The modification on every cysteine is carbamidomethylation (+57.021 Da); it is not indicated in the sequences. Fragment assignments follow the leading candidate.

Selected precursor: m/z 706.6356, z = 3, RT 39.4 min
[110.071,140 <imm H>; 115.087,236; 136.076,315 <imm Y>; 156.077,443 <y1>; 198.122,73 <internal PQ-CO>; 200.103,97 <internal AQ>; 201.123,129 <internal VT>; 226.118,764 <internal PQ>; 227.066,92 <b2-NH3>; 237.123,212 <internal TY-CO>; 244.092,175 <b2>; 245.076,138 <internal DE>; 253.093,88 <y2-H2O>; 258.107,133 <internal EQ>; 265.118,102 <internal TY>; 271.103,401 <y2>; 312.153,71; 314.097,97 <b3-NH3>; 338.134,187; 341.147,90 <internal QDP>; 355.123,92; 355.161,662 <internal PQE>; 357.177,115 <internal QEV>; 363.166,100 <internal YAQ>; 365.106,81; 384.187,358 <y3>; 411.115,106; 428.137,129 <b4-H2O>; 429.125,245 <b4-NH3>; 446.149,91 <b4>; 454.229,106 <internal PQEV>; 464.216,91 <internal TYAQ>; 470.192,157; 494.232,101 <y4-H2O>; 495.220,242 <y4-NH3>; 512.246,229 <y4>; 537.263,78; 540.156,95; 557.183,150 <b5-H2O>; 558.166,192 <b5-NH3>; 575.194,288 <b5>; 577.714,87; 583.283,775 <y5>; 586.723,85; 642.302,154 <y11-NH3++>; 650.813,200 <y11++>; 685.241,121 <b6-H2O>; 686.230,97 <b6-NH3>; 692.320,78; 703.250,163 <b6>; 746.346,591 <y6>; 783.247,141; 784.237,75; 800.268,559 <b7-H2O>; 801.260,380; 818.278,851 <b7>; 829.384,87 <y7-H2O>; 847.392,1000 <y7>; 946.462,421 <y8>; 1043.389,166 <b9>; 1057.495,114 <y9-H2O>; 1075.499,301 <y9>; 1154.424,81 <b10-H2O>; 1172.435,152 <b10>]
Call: QDSDEQDPQEVTYAQLDH [very high, 99%]
Modifications: none
Chemical formula: C87H128N24O38
Monoisotopic mass: 2116.8821 Da
Error: +1.3 ppm
Bonds covered: 14 of 17
Organism: Homo sapiens
Order taken from the database: Q1-D2, S3-D4, P8-Q9

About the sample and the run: The analysed material came from Homo sapiens. Tandem mass spectra were obtained by HCD.